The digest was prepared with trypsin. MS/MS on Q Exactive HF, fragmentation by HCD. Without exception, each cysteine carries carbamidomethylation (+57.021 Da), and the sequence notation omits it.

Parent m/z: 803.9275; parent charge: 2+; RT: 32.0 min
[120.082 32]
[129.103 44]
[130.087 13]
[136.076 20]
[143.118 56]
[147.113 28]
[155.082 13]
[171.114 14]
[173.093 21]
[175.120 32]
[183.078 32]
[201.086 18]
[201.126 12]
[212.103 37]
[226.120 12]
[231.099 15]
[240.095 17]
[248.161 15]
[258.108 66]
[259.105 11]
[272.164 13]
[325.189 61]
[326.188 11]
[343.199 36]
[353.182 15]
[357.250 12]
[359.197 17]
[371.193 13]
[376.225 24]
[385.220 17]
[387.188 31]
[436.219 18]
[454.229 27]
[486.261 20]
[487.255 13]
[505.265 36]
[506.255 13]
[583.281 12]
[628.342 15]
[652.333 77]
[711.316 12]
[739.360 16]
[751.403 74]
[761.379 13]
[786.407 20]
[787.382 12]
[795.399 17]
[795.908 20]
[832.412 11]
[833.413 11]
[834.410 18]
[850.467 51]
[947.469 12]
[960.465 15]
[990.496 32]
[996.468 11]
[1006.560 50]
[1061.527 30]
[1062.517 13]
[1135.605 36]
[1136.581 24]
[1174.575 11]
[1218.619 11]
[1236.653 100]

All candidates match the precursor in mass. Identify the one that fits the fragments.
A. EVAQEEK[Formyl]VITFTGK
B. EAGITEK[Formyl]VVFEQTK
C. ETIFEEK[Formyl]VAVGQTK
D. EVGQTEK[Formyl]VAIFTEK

Best fit: B

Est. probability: 90%
Identified fragments:
1236.65  y10
652.33  y5
751.40  y6
258.11  b3
143.12  GI-CO internal
850.47  y7
1006.56  y8
129.10  y1-H2O
505.27  y4
1135.61  y9
343.20  a4
120.08  imm. F
183.08  b2-H2O
387.19  TEK[Formyl] internal
147.11  y1
454.23  b5-H2O
376.23  y3
173.09  a2
795.91  p-NH3(2+) iso1
201.09  b2
795.40  p-NH3(2+)
240.10  b3-H2O
359.20  y3-NH3
739.36  b7-H2O
353.18  b4-H2O
231.10  TE internal
248.16  y2
171.11  GI internal
487.26  y4-H2O
130.09  y1-NH3
371.19  b4
583.28  b6-H2O
1218.62  y10-H2O